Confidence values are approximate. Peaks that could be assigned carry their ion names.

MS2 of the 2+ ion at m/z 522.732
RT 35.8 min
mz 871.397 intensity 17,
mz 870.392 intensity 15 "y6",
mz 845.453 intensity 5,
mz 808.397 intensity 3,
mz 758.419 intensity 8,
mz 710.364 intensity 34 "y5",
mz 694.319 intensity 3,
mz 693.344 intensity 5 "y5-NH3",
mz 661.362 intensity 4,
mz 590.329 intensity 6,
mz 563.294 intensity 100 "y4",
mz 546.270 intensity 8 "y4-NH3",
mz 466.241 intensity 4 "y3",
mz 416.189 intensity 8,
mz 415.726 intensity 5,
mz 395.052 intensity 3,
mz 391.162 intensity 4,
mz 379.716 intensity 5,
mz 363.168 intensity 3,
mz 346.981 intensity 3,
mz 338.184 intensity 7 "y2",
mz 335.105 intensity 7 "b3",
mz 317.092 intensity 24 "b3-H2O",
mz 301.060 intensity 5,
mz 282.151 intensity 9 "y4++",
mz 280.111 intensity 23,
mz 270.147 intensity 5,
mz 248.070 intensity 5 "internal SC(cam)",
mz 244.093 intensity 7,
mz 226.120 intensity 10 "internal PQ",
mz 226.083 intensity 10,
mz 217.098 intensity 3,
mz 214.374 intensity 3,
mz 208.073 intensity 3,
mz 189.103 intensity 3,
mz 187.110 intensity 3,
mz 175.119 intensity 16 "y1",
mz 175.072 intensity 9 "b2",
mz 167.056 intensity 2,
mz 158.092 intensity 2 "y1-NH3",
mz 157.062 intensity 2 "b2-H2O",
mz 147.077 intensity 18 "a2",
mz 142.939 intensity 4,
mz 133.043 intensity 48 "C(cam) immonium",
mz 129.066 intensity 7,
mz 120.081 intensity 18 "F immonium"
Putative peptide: SSC(cam)FPQYR - very strong, 99%
Elemental formula: C45H65N13O14S
Theoretical neutral mass: 1043.4495 Da
Bond coverage: 6 of 7
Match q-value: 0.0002
Species: Homo sapiens
Neutral mass: 1043.449 Da
Specificity: one end was not made by the enzyme
Order taken from the database: none

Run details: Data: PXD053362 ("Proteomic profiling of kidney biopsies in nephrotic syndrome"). The biological material was derived from Homo sapiens. Sample details: material: laser-microdissected kidney biopsy tissue (FFPE); clinical group: idiopathic nephrotic syndrome. The digest was prepared with trypsin. How were the spectra acquired? On Orbitrap Exploris 480, using HCD.